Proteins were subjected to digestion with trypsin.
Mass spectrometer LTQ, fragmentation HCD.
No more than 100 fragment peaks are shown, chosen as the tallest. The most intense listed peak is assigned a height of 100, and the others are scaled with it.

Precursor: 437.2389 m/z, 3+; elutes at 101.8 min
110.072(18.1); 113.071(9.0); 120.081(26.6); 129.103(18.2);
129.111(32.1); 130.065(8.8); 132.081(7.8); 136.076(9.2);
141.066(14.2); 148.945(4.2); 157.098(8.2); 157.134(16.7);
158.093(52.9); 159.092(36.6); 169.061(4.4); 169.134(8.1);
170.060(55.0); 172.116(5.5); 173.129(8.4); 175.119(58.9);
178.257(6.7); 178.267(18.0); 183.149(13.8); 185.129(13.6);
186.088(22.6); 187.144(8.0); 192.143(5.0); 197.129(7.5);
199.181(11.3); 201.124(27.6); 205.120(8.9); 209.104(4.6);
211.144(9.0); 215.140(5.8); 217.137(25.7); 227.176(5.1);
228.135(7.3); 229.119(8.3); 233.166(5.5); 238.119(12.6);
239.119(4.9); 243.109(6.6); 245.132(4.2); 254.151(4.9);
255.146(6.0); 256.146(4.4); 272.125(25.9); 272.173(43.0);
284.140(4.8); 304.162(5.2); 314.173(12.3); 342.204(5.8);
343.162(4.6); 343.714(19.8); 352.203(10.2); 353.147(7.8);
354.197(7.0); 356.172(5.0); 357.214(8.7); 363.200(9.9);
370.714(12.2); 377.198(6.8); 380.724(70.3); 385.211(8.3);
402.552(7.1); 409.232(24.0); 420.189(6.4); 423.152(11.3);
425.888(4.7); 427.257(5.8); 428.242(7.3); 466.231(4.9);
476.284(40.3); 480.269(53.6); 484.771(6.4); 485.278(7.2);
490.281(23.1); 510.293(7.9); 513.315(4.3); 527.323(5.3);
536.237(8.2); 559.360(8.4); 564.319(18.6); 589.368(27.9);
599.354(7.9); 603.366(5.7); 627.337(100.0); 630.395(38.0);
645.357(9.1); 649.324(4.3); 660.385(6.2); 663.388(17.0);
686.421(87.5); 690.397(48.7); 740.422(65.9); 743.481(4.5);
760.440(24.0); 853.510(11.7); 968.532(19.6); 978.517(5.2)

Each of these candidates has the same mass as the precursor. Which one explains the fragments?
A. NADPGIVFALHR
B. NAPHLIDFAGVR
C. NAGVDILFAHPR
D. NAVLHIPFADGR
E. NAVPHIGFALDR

NAGVDILFAHPR, option C.

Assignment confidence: high, 99%
Peaks accounted for:
mz,ion
627.337,y5
740.422,y6
175.119,y1
480.269,y4
158.093,a2
272.173,y2
120.081,Imm-F
272.125,int GVD
409.232,y3
186.088,b2
968.532,y8
110.072,Imm-H
314.173,y5++
370.714,y6++
853.510,y7
205.120,y3++
385.211,int GVDI
228.135,int AGV
243.109,b3
484.771,y8++
255.146,y2-NH3
427.257,y7++
342.204,int DIL
356.172,int FAH
343.162,int AGVD
169.061,b2-NH3